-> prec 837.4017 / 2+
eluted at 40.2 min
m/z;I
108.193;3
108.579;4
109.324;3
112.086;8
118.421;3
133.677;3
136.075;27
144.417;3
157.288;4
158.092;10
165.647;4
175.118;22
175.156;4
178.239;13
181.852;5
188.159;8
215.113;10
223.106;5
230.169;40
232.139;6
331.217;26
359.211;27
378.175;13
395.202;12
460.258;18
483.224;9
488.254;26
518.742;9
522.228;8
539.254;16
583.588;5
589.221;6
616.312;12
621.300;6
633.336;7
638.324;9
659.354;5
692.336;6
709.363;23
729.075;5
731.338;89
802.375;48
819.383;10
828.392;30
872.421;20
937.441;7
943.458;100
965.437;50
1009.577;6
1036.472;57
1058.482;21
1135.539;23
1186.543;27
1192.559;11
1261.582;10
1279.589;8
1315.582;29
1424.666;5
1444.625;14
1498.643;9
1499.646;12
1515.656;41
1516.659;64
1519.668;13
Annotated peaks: 175.118 -> y(1); 232.139 -> y(2); 395.202 -> y(3); 539.254 -> y(5); 638.324 -> y(6); 709.363 -> y(7); 872.421 -> y(8); 943.458 -> y(9); 1058.482 -> y(10); 1186.543 -> y(11); 1315.582 -> y(12); 359.211 -> b(1); 488.254 -> b(2); 616.312 -> b(3); 731.338 -> b(4); 802.375 -> b(5); 965.437 -> b(6); 1036.472 -> b(7); 1135.539 -> b(8); 1192.559 -> b(9); 1279.589 -> b(10); 158.092 -> y(1)-17; 215.113 -> y(2)-17; 378.175 -> y(3)-17; 522.228 -> y(5)-17; 621.300 -> y(6)-17; 692.336 -> y(7)-17; 1261.582 -> b(10)-18; 331.217 -> a(1); 460.258 -> a(2); 937.441 -> a(6); 828.392 -> precursor-18^2+; 112.086 -> R-17 immonium; 136.075 -> Y immonium; 230.169 -> tag ion
Sequence: [TMT6plex]-EEQDAYAVGSYGR
Estimated probability: 99%
Other candidates: none found
Monoisotopic mass: 1672.7896 Da; Error: -0.4 ppm; Matched intensity: 75%; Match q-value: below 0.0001; From protein: Acetyl-CoA acetyltransferase, mitochondrial (ACAT1, A0ABI7XE45); Position in protein: 209-221; Residues whose order the peaks leave open: none

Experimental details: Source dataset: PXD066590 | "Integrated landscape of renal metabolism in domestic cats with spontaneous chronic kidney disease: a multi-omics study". Material from Felis catus was analysed. Conditions of this sample: material: kidney cortex. The peptides come from proteins digested with trypsin. Measured on Orbitrap Fusion Lumos.